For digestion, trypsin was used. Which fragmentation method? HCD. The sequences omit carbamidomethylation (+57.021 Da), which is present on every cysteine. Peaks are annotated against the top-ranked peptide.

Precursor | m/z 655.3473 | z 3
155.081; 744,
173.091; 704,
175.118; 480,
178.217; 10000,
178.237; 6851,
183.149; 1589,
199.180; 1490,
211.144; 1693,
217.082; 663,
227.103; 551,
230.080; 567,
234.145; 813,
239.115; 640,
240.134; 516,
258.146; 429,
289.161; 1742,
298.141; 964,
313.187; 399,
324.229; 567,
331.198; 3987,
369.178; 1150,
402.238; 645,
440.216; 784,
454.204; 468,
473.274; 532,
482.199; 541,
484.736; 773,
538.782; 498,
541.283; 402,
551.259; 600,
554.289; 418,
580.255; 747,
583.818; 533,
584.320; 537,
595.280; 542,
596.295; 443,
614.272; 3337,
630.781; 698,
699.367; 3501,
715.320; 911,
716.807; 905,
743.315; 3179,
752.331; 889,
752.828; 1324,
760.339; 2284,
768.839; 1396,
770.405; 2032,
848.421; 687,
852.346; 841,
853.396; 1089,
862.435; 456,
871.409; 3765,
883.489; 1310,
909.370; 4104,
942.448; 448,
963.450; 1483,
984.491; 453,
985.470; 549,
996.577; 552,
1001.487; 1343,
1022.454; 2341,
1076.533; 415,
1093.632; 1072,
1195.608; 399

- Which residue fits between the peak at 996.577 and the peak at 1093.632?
  A residue mass of 97.053, that of proline (P), matches the observed gap of 97.055.

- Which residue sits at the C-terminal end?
  It is lysine (K).

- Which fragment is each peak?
  y2: 234.145
y3: 331.198
y4: 402.238
y5: 473.274
y7: 699.367
y8: 770.405
y9: 883.489
y10: 996.577
y11: 1093.632
b5: 614.272
b6: 743.315
b7: 871.409
b8++: 484.736
b9++: 541.283
y3-H2O: 313.187
b7-H2O: 853.396
a6: 715.320
internal AAP: 240.134
internal APE: 298.141
internal PLI: 324.229
internal APEA: 369.178

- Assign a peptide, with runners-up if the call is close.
  MRNPDEKPLIAPEAAPSK (99%)